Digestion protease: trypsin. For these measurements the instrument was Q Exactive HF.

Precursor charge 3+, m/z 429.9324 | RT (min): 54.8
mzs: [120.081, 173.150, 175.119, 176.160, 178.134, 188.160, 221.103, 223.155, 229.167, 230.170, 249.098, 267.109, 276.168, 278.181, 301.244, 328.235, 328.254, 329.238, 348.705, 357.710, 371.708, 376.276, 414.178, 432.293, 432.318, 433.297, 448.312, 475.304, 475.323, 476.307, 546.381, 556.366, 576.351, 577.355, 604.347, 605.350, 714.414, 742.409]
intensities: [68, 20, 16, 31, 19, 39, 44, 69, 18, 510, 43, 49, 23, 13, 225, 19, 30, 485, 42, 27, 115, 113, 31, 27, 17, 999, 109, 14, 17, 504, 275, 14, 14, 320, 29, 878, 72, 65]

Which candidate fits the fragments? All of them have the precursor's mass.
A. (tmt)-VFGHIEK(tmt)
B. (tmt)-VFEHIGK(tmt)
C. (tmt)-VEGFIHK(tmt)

Answer: B
b and y ions that find a matching peak: 3 for A, 8 for B and 2 for C.

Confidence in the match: secure
Peak annotations: y2+ 433.297, b3+ 605.350, cleaved tag 230.170, b2+ 476.307, b1+ 329.238, a3+ 577.355, y3+ 546.381, a1+ 301.244, b4++ 371.708, y1+ 376.276, a2+ 448.312, a4+ 714.414, imm F 120.081, b4+ 742.409, int(EH) 267.109, int(EH-H2O) 249.098, int(FEH) 414.178